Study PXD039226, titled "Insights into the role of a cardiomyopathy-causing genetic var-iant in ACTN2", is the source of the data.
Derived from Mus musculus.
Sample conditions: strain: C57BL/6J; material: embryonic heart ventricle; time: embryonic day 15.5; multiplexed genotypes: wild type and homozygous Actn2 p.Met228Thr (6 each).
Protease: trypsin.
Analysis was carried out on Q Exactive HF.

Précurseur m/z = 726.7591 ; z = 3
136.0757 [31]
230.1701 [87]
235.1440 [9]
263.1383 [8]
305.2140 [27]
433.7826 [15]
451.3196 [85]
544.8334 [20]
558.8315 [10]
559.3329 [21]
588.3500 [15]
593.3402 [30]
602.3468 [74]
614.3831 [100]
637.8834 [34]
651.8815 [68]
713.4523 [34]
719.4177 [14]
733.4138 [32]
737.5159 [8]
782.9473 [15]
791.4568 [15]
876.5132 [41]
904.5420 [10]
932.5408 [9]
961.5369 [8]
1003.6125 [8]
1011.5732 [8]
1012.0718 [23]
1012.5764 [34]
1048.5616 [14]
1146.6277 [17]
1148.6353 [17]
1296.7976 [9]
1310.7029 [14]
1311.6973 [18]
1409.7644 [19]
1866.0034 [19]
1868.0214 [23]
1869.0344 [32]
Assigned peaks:
* 451.32 = y1 +K(tmtpro)
* 614.38 = y2 +Y
* 713.45 = y3 +V
* 876.51 = y4 +Y
* 737.52 = b1 +(tmtpro)-K(tmtpro)
* 433.78 = b2(2+) +E
* 558.83 = b4(2+) +SY
* 602.35 = b5(2+) +S
* 651.88 = b6(2+) +V
* 733.41 = b7(2+) +Y
* 782.95 = b8(2+) +V
* 593.34 = b5-H2O(2+)
* 235.14 = int. VY-CO
* 263.14 = int. VY
* 136.08 = imm Y
* 305.21 = cleaved tag
Match: (tmtpro)-K(tmtpro)ESYSVYVYK(tmtpro) (confidence 99%)
PTMs: a TMTpro tag on the N-terminus, a TMTpro tag on K1 and a TMTpro tag on K10
Elemental formula: C84[13C]21H163N15[15N]6O27
Theoretical neutral mass: 2177.2554 Da
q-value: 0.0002